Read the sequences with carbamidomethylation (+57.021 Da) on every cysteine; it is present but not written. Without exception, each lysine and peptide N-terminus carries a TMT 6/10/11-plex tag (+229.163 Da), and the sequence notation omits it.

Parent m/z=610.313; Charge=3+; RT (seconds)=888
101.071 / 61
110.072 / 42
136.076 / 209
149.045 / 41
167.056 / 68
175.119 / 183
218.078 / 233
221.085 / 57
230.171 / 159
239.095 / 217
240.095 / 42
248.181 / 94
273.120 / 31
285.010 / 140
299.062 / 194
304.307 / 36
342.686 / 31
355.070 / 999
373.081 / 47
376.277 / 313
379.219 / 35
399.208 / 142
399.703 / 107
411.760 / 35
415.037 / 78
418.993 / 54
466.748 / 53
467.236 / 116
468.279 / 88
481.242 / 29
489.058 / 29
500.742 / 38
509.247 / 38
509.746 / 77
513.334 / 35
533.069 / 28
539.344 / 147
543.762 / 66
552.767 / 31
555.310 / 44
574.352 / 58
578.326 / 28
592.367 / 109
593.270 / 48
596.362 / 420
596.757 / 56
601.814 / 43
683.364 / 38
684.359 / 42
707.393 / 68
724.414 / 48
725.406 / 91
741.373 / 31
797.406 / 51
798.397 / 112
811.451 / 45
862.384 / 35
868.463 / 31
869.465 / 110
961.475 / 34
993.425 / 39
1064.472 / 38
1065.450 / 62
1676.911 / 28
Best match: THSQ[+0.9840]GGYGSQGYK
Estimated confidence: very strong
Close rivals: nothing close
Modified residues: deamidation on Q4
Monoisotopic mass: 1827.9157 Da
Bond coverage: 11 of 12
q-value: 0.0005
Fragment assignments: {"y_3": 596.362, "y_1": 376.277, "immonium Y": 136.076, "tag ion": 230.171, "y_2": 539.344, "b_6": 798.397, "b_6++": 399.703, "b_2": 468.279, "b_8++": 509.746, "y_4-NH3": 707.393, "immonium Q": 101.071, "y_4": 724.414, "y_5": 811.451, "b_3": 555.310, "b_4": 684.359, "immonium H": 110.072, "b_8-H2O++": 500.742, "b_7": 961.475, "b_5": 741.373, "int GSQ": 273.120, "y_6": 868.463, "b_7++": 481.242}

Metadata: This sample is of Rattus norvegicus origin. Sample conditions: material: adenohypophysis; multiplexed conditions: negative control and GnRH (gonadorelin) treated. Cleavage enzyme: trypsin. Recorded with HCD fragmentation (instrument: Q Exactive HF).